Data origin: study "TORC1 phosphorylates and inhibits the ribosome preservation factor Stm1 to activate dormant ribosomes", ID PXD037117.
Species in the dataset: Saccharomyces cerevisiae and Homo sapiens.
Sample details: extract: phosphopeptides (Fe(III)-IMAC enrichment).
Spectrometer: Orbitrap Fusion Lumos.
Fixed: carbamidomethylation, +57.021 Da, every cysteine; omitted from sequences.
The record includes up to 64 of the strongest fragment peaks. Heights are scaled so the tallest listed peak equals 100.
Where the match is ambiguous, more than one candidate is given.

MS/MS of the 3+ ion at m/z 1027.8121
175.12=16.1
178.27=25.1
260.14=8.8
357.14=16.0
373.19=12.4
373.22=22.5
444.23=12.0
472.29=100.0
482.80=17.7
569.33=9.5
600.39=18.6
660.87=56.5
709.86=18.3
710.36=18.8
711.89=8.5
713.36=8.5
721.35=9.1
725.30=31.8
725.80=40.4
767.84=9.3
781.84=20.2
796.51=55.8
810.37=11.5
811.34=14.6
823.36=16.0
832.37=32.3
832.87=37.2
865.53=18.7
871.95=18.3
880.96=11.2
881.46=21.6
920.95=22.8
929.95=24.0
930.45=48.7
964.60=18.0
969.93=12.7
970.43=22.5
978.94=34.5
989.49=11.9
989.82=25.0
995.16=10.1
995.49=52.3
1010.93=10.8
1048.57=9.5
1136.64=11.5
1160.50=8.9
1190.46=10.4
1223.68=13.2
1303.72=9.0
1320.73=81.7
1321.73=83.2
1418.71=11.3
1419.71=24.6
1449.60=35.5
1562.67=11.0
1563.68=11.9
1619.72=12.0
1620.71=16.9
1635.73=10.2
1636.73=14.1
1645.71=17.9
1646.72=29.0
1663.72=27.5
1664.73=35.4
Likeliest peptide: MKDNEEREQSSDLTPSGDVS[+79.9663]PVKPLSR (99%)
Mods: phosphorylation on S20
Elemental formula: C123H206N37O51PS
Monoisotopic mass: 3080.4122 Da
Mass error: +0.7 ppm
Stretches of unproven order: M1-K2, D3-Q9, S10-D12, P15-S20, P21-V22, P24-S26
Annotated peaks: 175.12 [y1], 260.14 [b2], 357.14 [internal-PSGD], 472.29 [y4], 482.80 [y9-H3PO4^2], 600.39 [y5], 660.87 [y13-H3PO4^2], 709.86 [y13^2], 710.36 [y13^2 isotope], 725.30 [b12^2], 725.80 [b12^2 isotope], 781.84 [b13^2], 796.51 [y7], 823.36 [b14-H2O^2], 832.37 [b14^2], 832.87 [b14^2 isotope], 865.53 [y8-H3PO4], 964.60 [y9-H3PO4], 995.16 [parent-H3PO4^3], 1136.64 [y11-H3PO4], 1160.50 [b9], 1223.68 [y12-H3PO4], 1320.73 [y13-H3PO4], 1321.73 [y13-H3PO4 isotope], 1418.71 [y13], 1449.60 [b12], 1562.67 [b13], 1563.68 [b13 isotope], 1635.73 [a14], 1636.73 [a14 isotope], 1645.71 [b14-H2O], 1646.72 [b14-H2O isotope], 1663.72 [b14], 1664.73 [b14 isotope]